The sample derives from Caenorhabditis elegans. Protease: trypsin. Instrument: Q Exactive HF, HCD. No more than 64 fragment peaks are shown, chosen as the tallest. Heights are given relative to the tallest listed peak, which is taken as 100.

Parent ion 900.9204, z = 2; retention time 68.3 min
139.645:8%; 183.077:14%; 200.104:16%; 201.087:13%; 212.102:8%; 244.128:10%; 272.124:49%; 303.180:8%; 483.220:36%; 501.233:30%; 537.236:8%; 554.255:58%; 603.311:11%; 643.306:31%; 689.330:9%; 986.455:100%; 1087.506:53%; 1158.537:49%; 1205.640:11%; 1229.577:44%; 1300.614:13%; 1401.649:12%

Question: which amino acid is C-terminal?
R, arginine.

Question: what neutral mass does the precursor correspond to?
The value is 1799.826 Da, the product of (m/z − 1.00728) and 2.

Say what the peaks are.
y2 303.180
y5 689.330
y8 986.455
y9 1087.506
y10 1158.537
y11 1229.577
y12 1300.614
y13 1401.649
b2 201.087
b3 272.124
b5 501.233
b7 643.306
b2-H2O 183.077
b5-H2O 483.220
b6-H2O 554.255
a3 244.128
int AQ 200.104

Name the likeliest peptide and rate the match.
[+42.0106]-SAAQTAAATPAEQEEQR (confident, 99%)

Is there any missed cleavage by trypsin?
No missed cleavages.

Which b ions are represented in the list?
b2, b3, b5 and b7.